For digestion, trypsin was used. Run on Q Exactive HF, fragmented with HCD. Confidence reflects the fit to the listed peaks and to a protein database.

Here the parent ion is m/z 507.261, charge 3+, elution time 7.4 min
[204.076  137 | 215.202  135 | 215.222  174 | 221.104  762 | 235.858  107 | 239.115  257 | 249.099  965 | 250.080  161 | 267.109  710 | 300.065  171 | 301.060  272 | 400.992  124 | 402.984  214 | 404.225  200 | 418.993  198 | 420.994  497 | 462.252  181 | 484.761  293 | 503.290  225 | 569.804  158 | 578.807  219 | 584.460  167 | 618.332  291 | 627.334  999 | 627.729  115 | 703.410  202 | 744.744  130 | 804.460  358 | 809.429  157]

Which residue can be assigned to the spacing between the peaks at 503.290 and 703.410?
The gap is 200.120, which matches lysine (K) with lactylation, residue mass 200.116.

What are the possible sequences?
EHPGGTHTK(lac)VTQR - 90%

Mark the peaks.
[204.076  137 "n/a" | 215.202  135 "n/a" | 215.222  174 "n/a" | 221.104  762 "n/a" | 235.858  107 "n/a" | 239.115  257 "a2" | 249.099  965 "b2-H2O" | 250.080  161 "n/a" | 267.109  710 "b2" | 300.065  171 "n/a" | 301.060  272 "n/a" | 400.992  124 "n/a" | 402.984  214 "n/a" | 404.225  200 "y3" | 418.993  198 "n/a" | 420.994  497 "n/a" | 462.252  181 "y7-H2O++" | 484.761  293 "n/a" | 503.290  225 "y4" | 569.804  158 "y10-H2O++" | 578.807  219 "y10++" | 584.460  167 "n/a" | 618.332  291 "y11-H2O++" | 627.334  999 "y11++" | 627.729  115 "n/a" | 703.410  202 "y5" | 744.744  130 "n/a" | 804.460  358 "y6" | 809.429  157 "n/a"]

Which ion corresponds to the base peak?
m/z 627.334 is y11++: the last 11 residues (PGGTHTKVTQR), charge 2+.

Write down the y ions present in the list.
y3, y4, y5, y6, y10 and y11.

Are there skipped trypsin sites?
None.